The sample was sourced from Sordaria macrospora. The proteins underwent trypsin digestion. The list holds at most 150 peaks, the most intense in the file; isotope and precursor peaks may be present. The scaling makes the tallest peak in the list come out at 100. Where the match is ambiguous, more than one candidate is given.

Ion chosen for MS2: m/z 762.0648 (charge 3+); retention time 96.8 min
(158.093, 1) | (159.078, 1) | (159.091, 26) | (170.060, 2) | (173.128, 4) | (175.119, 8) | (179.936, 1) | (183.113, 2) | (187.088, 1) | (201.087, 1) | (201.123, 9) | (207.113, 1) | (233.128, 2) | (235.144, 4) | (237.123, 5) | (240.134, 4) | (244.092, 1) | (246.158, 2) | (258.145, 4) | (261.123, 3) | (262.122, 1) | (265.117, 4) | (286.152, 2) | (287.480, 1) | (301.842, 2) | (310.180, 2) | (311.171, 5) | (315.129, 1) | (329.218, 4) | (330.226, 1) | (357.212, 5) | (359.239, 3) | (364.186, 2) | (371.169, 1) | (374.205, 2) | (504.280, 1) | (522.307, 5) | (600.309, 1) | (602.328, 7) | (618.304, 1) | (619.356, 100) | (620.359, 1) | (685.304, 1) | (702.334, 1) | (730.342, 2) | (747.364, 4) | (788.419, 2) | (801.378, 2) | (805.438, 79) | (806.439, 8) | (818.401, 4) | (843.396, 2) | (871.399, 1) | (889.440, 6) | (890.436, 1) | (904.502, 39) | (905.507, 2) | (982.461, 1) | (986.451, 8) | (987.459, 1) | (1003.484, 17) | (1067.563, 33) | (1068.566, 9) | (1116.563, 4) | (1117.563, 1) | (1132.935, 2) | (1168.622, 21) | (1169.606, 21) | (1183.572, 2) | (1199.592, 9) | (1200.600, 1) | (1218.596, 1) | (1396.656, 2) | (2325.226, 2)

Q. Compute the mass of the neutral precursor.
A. Applying (m/z − 1.00728) × 3 yields 2283.173 Da.

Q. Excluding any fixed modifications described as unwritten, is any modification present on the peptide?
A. The answer is no.

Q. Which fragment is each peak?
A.
ion	m/z
y1+	175.12
y2+	246.16
y3+	359.24
y4+	522.31
y5+	619.36
y5++	310.18
y6+	805.44
y7+	904.50
y8+	1067.56
y9+	1168.62
b2+	201.12
b3+	258.15
b4+	357.21
b5+	504.28
b7+	747.36
b8+	818.40
b9+	889.44
b10+	1003.48
b11+	1116.56
y1-NH3+	158.09
y5-NH3+	602.33
b2-H2O+	183.11
b3-H2O+	240.13
b6-H2O+	600.31
b7-NH3+	730.34
b8-NH3+	801.38
b10-NH3+	986.45
b12-H2O+	1199.59
a2+	173.13
a4+	329.22
internal TG	159.08
internal EA	201.09
internal PY-CO	233.13
internal TY-CO	237.12
internal NE	244.09
internal PY	261.12
internal TY	265.12
internal VW	286.15
internal NEA	315.13
internal TYV	364.19
internal PYL	374.21
immonium W	159.09
y5+ M+1	620.36
y6+ M+1	806.44
b9+ M+1	890.44
y7+ M+1	905.51
b10-NH3+ M+1	987.46
y8+ M+1	1068.57
b11+ M+1	1117.56
b12-H2O+ M+1	1200.60

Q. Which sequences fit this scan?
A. VTGVFNEAANITYVWPYLAR
Assignment confidence: 0.99